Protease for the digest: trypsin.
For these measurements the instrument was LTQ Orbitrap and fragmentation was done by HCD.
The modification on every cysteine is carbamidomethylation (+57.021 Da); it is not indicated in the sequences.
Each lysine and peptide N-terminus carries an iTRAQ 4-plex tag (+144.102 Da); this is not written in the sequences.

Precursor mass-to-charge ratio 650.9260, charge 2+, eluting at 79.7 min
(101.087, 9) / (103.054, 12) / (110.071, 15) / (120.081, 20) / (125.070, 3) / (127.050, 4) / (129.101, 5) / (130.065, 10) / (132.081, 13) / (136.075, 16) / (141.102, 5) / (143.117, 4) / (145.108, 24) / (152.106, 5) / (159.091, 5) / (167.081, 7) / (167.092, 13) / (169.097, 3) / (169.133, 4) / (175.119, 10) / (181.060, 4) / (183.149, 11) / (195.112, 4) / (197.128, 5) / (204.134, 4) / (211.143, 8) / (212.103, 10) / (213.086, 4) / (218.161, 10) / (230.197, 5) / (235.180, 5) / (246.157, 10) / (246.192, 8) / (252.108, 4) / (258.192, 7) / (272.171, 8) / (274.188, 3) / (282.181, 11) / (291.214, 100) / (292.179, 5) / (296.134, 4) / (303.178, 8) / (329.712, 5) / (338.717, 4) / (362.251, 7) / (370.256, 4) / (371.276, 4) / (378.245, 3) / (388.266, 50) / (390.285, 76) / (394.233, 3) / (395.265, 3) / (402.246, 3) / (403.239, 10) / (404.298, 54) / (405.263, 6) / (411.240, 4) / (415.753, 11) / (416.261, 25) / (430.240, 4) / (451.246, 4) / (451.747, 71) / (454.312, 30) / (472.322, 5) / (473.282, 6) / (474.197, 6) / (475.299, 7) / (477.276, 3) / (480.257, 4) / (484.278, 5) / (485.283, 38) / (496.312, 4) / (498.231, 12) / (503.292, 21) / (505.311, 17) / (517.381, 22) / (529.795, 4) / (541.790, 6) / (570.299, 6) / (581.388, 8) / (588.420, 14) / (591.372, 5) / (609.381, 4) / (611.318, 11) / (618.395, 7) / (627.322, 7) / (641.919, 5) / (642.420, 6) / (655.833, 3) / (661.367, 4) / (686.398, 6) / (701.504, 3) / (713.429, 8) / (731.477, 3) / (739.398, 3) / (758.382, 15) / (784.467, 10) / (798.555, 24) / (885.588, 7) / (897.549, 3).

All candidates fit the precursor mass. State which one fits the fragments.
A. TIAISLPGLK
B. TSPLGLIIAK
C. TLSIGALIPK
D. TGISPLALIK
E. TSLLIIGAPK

Answer: D
Matches among the b and y ions: 4 for A, 7 for B, 3 for C, 14 for D and 3 for E.

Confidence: 99%
What each peak is: 145.108 [whole tag], 218.161 [a_1], 246.157 [b_1], 274.188 [y_1-NH3], 282.181 [PLA internal], 291.214 [y_1], 303.178 [b_2], 388.266 [a_3], 395.265 [PLAL internal], 404.298 [y_2], 416.261 [b_3], 475.299 [a_4], 485.283 [b_4-H2O], 503.292 [b_4], 517.381 [y_3], 588.420 [y_4], 641.919 [prec-H2O++], 642.420 [prec-H2O++ M+1], 701.504 [y_5], 713.429 [b_6], 784.467 [b_7], 798.555 [y_6], 885.588 [y_7], 897.549 [b_8]